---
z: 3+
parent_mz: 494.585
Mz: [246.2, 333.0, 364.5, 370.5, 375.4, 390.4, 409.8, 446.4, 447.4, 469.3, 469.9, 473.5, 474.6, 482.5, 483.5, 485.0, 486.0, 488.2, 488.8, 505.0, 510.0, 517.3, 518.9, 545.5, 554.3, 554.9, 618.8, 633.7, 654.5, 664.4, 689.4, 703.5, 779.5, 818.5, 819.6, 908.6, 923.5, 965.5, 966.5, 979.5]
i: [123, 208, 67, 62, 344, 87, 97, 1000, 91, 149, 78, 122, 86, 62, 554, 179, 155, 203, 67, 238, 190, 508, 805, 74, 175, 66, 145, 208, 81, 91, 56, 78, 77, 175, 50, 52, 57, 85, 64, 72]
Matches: {"KQIEGFDFAAEAR": 0.99}
Chemical formula: C66H100N18O21
Calculated monoisotopic mass: 1480.7310 Da
Cleavages seen: 7 of 12
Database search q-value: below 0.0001
Precursor neutral mass: 1480.733 Da
Interpreted peaks:
y2: 246.2
y6++: 333.0
y3: 375.4
y7++: 390.4
b7++: 409.8
y4: 446.4
y4 isotope: 447.4
b8++: 483.5
p-H2O+++: 488.8
b9-H2O++: 510.0
y5: 517.3
b9++: 518.9
b10-H2O++: 545.5
b10++: 554.3
b11++: 618.8
b12++: 654.5
y6: 664.4
b6: 703.5
y7: 779.5
b7: 818.5
b7 isotope: 819.6
b8: 965.5

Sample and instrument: Species in the dataset: Bathymodiolus thermophilus and Bathymodiolus azoricus. Peptides were generated by digestion with trypsin. MS2 resolution: low (0.5 m/z tolerance).